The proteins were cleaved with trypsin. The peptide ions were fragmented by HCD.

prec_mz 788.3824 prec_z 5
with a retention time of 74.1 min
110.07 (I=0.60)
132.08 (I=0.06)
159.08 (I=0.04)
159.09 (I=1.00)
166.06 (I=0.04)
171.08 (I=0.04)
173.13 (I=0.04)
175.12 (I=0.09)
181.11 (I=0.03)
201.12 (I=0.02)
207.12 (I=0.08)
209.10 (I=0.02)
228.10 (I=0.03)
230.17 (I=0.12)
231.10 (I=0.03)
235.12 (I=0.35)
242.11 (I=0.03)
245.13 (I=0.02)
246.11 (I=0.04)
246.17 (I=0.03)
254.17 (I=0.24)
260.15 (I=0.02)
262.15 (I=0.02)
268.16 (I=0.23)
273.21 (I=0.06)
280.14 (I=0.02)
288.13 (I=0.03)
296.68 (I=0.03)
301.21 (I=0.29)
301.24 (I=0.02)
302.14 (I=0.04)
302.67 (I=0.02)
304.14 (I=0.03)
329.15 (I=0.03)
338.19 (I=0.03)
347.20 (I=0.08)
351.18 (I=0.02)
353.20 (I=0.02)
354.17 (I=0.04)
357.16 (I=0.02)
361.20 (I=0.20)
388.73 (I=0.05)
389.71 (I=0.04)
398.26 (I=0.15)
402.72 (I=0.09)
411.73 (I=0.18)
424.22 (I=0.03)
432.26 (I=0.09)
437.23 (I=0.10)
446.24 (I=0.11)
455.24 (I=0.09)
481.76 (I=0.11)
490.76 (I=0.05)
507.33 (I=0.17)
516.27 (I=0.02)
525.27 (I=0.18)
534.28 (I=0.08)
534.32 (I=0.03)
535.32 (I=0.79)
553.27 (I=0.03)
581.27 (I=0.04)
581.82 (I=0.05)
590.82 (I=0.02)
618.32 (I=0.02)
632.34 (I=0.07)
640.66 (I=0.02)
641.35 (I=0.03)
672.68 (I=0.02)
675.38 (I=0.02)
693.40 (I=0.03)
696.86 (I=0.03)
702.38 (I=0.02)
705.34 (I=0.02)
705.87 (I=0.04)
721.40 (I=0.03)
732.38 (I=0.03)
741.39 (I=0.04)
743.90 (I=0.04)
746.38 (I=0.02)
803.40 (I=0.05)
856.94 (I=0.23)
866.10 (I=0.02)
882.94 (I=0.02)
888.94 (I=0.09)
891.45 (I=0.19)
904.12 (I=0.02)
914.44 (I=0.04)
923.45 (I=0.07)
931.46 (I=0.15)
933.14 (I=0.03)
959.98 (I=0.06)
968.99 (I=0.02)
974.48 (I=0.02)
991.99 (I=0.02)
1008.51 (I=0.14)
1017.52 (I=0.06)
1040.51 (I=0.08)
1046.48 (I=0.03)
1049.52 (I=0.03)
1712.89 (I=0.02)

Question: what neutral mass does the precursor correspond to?
The m/z less the proton mass (1.00728), all multiplied by 5, is 3936.876 Da.

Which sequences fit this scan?
1. [TMT6plex]-APHWTSASLTEAAAHPHS[Phospho]PEM[Oxidation]K[TMT6plex]DQGGAGEGLSR | 0.95

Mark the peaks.
immonium W (159.09) | b3 (535.32) | immonium H (110.07) | internal PH (235.12) | b1 (301.21) | y15-CH4SO++ (856.94) | b3++ (268.16) | b4++ (361.20) | b5++ (411.73) | b8-H2O++ (525.27) | a3 (507.33) | b2 (398.26) | y10 (931.46) | intact tag (230.17) | b6-H2O++ (446.24) | b7-H2O++ (481.76) | y1 (175.12) | y4 (432.26) | b6++ (455.24) | b5-H2O++ (402.72) | y15++ (888.94) | y18-H3PO4++ (1040.51) | b8++ (534.28) | internal PH-CO (207.12) | b10-H2O++ (632.34) | y16-H3PO4++ (923.45) | a1 (273.21) | b9-H2O++ (581.82) | b7++ (490.76) | y9 (803.40) | b11++ (705.87) | y10-NH3 (914.44) | internal SA (159.08) | internal SL-CO (173.13) | b12++ (741.39) | internal TEA (302.14) | internal SAS (246.11) | b11-H2O++ (696.86) | b4 (721.40) | internal TE (231.10) | a4 (693.40) | b12-H2O++ (732.38) | b10++ (641.35) | y11 (1046.48) | internal AH-CO (181.11) | internal WT (288.13) | internal SAS-H2O (228.10) | internal AH (209.10) | y17-H3PO4++ (991.99) | y12++ (702.38) | y8 (746.38) | internal AAAH (351.18) | b9++ (590.82) | y6 (618.32) | internal SL (201.12) | internal AAH (280.14) | y15-CH4SO (1712.89) | internal PEM[Oxidation]K[TMT6plex]DQ (974.48) | y2-NH3 (245.13) | y2 (262.15)